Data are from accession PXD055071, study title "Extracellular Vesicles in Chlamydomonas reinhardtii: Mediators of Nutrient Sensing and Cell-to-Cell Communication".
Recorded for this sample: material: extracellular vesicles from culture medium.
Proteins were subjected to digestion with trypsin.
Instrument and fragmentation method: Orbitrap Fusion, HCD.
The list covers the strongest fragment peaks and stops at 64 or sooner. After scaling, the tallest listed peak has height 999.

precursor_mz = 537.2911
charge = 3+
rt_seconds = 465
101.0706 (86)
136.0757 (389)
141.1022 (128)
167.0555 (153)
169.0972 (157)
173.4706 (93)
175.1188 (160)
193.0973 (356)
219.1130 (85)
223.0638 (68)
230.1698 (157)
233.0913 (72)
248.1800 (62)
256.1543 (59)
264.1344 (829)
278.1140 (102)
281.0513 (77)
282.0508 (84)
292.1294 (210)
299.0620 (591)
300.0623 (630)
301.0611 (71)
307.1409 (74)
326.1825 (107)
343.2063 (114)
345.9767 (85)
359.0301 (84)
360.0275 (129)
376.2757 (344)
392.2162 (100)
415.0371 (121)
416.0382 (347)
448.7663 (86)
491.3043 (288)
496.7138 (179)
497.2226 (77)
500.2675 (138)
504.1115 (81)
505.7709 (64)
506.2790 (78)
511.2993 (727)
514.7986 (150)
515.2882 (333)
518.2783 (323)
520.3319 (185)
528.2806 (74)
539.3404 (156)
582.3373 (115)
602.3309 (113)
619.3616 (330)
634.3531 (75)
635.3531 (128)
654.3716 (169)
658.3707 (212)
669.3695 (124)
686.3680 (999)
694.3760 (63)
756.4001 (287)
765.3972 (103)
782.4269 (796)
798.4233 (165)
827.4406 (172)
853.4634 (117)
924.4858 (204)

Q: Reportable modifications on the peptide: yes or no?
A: Yes, it bears a TMT 6/10/11-plex tag on the N-terminus.

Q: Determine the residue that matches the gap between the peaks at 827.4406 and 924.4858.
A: The interval measures 97.0452 and matches proline (P), residue mass 97.0528.

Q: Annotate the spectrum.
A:
y1: 175.12
tag ion: 230.17
y5^2+: 256.15
y3-NH3: 326.18
y3: 343.21
b3-H2O: 500.27
y5: 511.30
b3: 518.28
y6: 582.34
a5: 658.37
y7: 669.37
b5: 686.37
y8: 756.40
y9: 827.44
y10: 924.49

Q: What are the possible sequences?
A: [+229.1629]-SNSPAPASSAPAPAR (confidence 0.99)

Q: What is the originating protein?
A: Uncharacterized protein (CHLRE_10g436550v5, A0A2K3DA85), residues 256 to 270.

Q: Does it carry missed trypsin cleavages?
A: Count: 0.